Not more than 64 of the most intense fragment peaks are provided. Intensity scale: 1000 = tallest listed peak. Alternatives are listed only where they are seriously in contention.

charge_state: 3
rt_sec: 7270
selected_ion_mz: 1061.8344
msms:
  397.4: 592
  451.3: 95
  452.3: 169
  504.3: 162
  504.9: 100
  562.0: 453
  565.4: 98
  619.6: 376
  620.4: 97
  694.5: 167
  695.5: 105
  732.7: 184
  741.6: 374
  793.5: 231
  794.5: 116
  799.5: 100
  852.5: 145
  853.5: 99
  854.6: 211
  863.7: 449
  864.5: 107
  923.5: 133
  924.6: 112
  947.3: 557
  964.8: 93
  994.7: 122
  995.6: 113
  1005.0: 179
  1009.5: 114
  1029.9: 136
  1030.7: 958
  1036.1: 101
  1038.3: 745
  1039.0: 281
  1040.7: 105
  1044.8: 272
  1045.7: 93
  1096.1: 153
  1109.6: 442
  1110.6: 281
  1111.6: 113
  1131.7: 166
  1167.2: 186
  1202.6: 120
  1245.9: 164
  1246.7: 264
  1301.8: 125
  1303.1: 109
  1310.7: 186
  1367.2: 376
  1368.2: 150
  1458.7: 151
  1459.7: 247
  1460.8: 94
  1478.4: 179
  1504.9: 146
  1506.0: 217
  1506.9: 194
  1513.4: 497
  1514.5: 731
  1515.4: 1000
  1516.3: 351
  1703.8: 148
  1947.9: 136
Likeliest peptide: [TMTpro]-FLESAAADFSDEDEDDDVDGREK[TMTpro] [very high, 99%]
Calculated mass: 3182.4661 Da | Explained intensity: 40% | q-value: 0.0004 | Taxon: Homo sapiens | Precursor neutral mass: 3182.481 Da
Annotation: 397.4 (y4^2), 451.3 (y1), 452.3 (b1), 504.3 (y6^2), 562.0 (y7^2), 565.4 (b2), 619.6 (y8^2), 694.5 (b3), 741.6 (y10^2), 793.5 (y4), 852.5 (b5), 853.5 (b5 13C), 854.6 (y12-H2O^2), 863.7 (y12^2), 923.5 (b6), 964.8 (y14^2), 994.7 (b7), 1038.3 (y15^2), 1109.6 (b8), 1110.6 (b8 13C), 1245.9 (y20^2), 1367.2 (b22^2), 1458.7 (b11)

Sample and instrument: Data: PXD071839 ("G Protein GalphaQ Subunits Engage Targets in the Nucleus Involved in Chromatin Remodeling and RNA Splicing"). This sample is of Homo sapiens origin. Sample conditions: strain: HEK293A; material: cells; extract: streptavidin pulldown of biotinylated proteins; multiplexed conditions: Galphaq(Q209L)-TurboID, Galphaq(wild type)-TurboID, TurboID-CaaX control. The protease used was trypsin. Instrument: Orbitrap Fusion; fragmentation: CID. Fragment masses are of low resolution, good to about 0.5 m/z.